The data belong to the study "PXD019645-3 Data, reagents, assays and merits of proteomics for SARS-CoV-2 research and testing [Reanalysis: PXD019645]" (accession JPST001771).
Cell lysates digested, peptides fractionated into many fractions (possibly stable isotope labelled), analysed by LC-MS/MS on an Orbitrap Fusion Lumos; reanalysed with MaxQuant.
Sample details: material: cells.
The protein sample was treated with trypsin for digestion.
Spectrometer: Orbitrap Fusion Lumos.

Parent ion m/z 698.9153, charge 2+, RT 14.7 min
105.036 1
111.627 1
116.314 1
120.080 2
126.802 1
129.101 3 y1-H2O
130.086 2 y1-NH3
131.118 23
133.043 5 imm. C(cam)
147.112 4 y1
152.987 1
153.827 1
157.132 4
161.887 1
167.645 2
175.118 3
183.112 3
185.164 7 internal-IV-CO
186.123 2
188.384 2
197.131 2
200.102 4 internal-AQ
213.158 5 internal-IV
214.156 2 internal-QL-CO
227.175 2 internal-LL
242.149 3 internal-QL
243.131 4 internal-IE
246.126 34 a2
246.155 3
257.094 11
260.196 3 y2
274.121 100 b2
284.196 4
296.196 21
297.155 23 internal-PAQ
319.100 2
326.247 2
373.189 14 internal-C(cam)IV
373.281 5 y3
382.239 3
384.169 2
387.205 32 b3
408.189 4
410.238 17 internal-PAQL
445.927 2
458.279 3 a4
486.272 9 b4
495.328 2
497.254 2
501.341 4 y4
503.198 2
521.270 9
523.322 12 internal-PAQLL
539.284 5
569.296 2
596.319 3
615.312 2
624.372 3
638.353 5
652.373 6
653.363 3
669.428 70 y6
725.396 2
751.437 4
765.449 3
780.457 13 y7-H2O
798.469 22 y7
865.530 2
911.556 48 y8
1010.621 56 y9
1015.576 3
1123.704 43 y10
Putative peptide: IC(cam)IVIEPAQLLK - high, 99%
Modified residues: carbamidomethylation on C2
Elemental formula: C64H113N15O17S
Calculated monoisotopic mass: 1395.8160 Da
Precursor mass error: +0.1 ppm
Backbone bonds with an ion: 9 of 11
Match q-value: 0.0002
Precursor neutral mass: 1395.816 Da